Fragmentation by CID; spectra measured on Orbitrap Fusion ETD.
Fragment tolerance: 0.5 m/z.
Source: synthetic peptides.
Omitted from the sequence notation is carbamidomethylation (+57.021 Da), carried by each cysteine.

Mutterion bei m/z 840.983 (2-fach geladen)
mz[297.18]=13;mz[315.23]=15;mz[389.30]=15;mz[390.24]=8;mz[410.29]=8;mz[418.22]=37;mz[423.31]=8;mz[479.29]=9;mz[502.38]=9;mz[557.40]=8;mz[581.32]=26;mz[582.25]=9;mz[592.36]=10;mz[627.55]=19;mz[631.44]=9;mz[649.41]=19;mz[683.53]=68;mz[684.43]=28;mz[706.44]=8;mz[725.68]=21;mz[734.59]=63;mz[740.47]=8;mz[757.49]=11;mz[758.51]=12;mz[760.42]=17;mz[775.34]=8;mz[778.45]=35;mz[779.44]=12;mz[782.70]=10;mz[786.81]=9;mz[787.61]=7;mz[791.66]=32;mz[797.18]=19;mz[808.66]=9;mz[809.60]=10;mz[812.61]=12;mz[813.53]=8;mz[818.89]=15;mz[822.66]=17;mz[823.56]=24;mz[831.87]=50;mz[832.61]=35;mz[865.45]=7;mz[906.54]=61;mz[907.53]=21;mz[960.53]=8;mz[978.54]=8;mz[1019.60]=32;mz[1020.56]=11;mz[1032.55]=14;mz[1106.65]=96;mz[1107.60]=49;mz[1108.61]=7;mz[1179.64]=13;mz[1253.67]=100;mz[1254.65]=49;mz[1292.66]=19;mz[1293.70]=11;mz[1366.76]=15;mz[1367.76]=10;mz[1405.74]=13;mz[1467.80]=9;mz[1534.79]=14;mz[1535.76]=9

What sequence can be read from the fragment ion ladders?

The neutral mass calculated from the precursor m/z 840.983 and charge 2+ is 1679.951 Da.

y ladder as read from the C-terminus, with water plus a proton (19.018) as the base:
y(n) 389.30: +370.28 = an unresolved gap
y(n) 502.38: +113.08 = L/I
y(n) 649.41: +147.03 = F
y(n) 778.45: +129.04 = E
y(n) 906.54: +128.09 = K/Q
y(n) 1019.60: +113.06 = L/I
y(n) 1106.65: +87.05 = S
y(n) 1253.67: +147.02 = F
y(n) 1366.76: +113.09 = L/I
y(n) 1467.80: +101.04 = T
Gap from the last y ion to MH+: 213.16 = a gap that fits G + R, or N + V (order open)

Starting from a proton (1.007), the b series reads from the N-terminus:
b(n) 315.23: +314.22 = a gap that fits K/Q + W (order open)
b(n) 775.34: +460.11 = an unresolved gap
b(n) 1032.55: +257.21 = a gap that fits A + W, or C(+57.02) + P, or E + K/Q, or R + T (order open)
b(n) 1179.64: +147.09 = F
b(n) 1292.66: +113.02 = L/I
b(n) 1405.74: +113.08 = L/I
b(n) 1534.79: +129.05 = E
Mass difference, last b ion to MH+ minus H2O: 128.16 = K/Q

Reading, N- to C-terminus: [213.16 Da]TLFSL(K/Q)EFLLE(K/Q) (unresolved stretches are given as masses). L = Leu or Ile.

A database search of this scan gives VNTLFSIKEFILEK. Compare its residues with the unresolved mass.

213.16 = VN (calculated 213.111)
The whole peptide comes to 1679.950 Da, against 1679.951 measured.

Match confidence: 0.99
Annotated peaks: 1253.67 -> y_10, 1106.65 -> y_9, 734.59 -> y_12^2+, 906.54 -> y_7, 831.87 -> parent-18^2+, 1254.65 -> y_10 isotope, 1107.60 -> y_9 isotope, 778.45 -> y_6, 791.66 -> y_13^2+, 1019.60 -> y_8, 907.53 -> y_7 isotope, 1292.66 -> b_11, 649.41 -> y_5, 627.55 -> y_10^2+, 760.42 -> y_6-18, 389.30 -> y_3, 315.23 -> b_3, 1366.76 -> y_11, 1534.79 -> b_13, 1032.55 -> b_9, 1405.74 -> b_12, 297.18 -> b_3-18, 1179.64 -> b_10, 779.44 -> y_6 isotope, 1020.56 -> y_8 isotope, 1293.70 -> b_11 isotope, 757.49 -> b_7-18, 1367.76 -> y_11 isotope, 502.38 -> y_4, 1467.80 -> y_12, 1535.76 -> b_13 isotope, 631.44 -> y_5-18, 775.34 -> b_7, 410.29 -> b_4-18, 557.40 -> b_5-18